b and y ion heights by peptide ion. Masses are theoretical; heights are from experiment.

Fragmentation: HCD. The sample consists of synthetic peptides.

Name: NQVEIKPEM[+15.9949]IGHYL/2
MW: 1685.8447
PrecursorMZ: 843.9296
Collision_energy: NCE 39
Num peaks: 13
243.109 100 b2
295.165 6 y2
342.177 34 b3
432.224 15 y3
471.220 20 b4
488.234 2 y8++
489.246 9 y4
552.281 1 y9++
584.304 4 b5
602.330 3 y5
975.460 7 y8
1085.530 1 b9
1103.555 2 y9

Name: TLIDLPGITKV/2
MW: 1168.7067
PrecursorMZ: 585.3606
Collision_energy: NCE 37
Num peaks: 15
215.139 86 b2
246.181 21 y2
307.697 5 y6++
328.223 4 b3
347.229 32 y3
364.239 1 y7++
443.250 10 b4
460.313 6 y4
517.334 8 y5
556.334 1 b5
614.387 100 y6
710.408 3 b7
727.471 27 y7
842.498 22 y8
955.582 22 y9

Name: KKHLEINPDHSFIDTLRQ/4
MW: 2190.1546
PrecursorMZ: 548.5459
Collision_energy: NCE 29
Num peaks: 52
129.102 11 b2++
147.076 16 y1
197.632 1 b3++
254.174 4 b4++
257.197 9 b2
259.158 3 y4++
303.178 9 y2
316.672 2 y5++
318.695 17 b5++
373.214 4 y6++
375.237 21 b6++
394.256 7 b3
404.888 18 b10+++
416.262 19 y3
432.259 27 b7++
433.898 32 b11+++
443.558 2 y11+++
446.748 1 y7++
482.921 22 b12+++
507.340 4 b4
517.309 47 y4
519.267 2 y13+++
520.616 3 b13+++
538.298 16 b9++
558.793 14 y9++
558.958 14 b14+++
592.641 3 b15+++
599.976 2 y15+++
606.828 19 b10++
616.307 4 y10++
632.336 100 y5
636.383 12 b5
645.662 8 y16+++
650.344 20 b11++
664.833 60 y11++
682.369 5 b17+++
688.360 7 y17+++
721.855 30 y12++
723.878 18 b12++
745.420 50 y6
749.467 3 b6
778.397 17 y13++
780.420 3 b13++
837.934 4 b14++
842.918 6 y14++
863.510 4 b7
888.457 2 b15++
892.489 16 y7
899.460 2 y15++
979.521 11 y8
1075.589 1 b9
1116.580 2 y9

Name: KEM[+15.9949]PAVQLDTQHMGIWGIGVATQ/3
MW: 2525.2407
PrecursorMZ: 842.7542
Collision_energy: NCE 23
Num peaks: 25
147.076 100 y1
248.124 94 y2
319.161 47 y3
405.180 4 b3
418.230 4 y4
457.244 12 b8++
475.251 26 y5
588.335 6 y6
645.357 8 y7
672.339 4 b6
697.840 7 b12++
763.361 11 b13++
791.871 10 b14++
800.397 7 b7
831.436 33 y8
848.413 47 b15++
941.453 27 b16++
969.964 46 b17++
1013.015 9 y19++
1026.506 94 b18++
1055.016 75 b19++
1104.551 95 b20++
1132.582 12 y11
1140.069 80 b21++
1190.593 35 b22++

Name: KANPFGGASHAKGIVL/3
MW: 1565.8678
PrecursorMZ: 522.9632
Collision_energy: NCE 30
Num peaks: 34
132.102 98 y1
200.139 12 b2
231.170 41 y2
308.166 3 b6++
314.182 17 b3
336.677 4 b7++
369.237 12 y7++
411.235 10 b4
412.753 7 y8++
415.711 2 b9++
448.272 2 y9++
484.241 12 b10++
505.293 7 y11++
519.759 8 b11++
529.371 7 y5
558.303 5 b5
578.827 4 y12++
583.807 16 b12++
600.408 15 y6
612.318 49 b13++
627.354 39 y13++
668.860 100 b14++
672.346 13 b7
684.375 15 y14++
718.394 69 b15++
719.894 13 y15++
737.467 6 y7
743.383 10 b8
824.499 3 y8
830.416 9 b9
952.557 3 y10
967.474 4 b10
1009.579 6 y11
1038.512 4 b11

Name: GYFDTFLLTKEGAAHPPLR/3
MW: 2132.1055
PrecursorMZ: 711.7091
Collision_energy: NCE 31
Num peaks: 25
175.119 15 y1
221.092 26 b2
241.658 4 y4++
310.187 7 y5++
368.160 4 b3
385.256 9 y3
409.735 7 y8++
474.257 3 y9++
482.309 100 y4
483.187 6 b4
538.304 14 y10++
584.235 4 b5
588.828 29 y11++
619.367 18 y5
645.370 32 y12++
690.405 6 y6
701.912 37 y13++
775.446 35 y14++
818.463 22 y8
825.970 31 y15++
883.483 46 y16++
947.506 23 y9
957.018 41 y17++
1075.601 8 y10
1176.648 12 y11